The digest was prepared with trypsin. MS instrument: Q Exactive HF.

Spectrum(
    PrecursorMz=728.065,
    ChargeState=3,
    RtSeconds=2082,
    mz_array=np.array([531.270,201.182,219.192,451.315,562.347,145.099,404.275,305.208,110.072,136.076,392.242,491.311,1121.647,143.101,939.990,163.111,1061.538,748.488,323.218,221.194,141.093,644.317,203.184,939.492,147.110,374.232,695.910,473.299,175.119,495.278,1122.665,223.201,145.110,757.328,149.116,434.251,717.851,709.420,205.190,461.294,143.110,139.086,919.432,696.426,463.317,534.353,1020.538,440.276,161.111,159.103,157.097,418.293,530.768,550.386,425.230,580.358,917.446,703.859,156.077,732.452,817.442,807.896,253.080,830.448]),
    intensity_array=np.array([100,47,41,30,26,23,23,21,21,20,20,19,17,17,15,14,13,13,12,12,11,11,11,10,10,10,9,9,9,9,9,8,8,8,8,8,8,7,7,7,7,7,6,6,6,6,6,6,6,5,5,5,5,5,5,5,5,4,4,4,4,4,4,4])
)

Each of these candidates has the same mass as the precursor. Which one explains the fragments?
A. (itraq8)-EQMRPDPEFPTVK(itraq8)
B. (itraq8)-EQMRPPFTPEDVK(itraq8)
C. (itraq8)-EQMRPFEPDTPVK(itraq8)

A ((itraq8)-EQMRPDPEFPTVK(itraq8)). b and y ions that find a matching peak: 10 for A, 4 for B and 6 for C.

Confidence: 0.99
Interpreted peaks:
b_4(2+)	425.230
b_1	434.251
y_1	451.315
b_6(2+)	531.270
y_2	550.386
b_8(2+)	644.317
b_9(2+)	717.851
y_4	748.488
b_11-H2O(2+)	807.896
b_6	1061.538
y_7	1121.647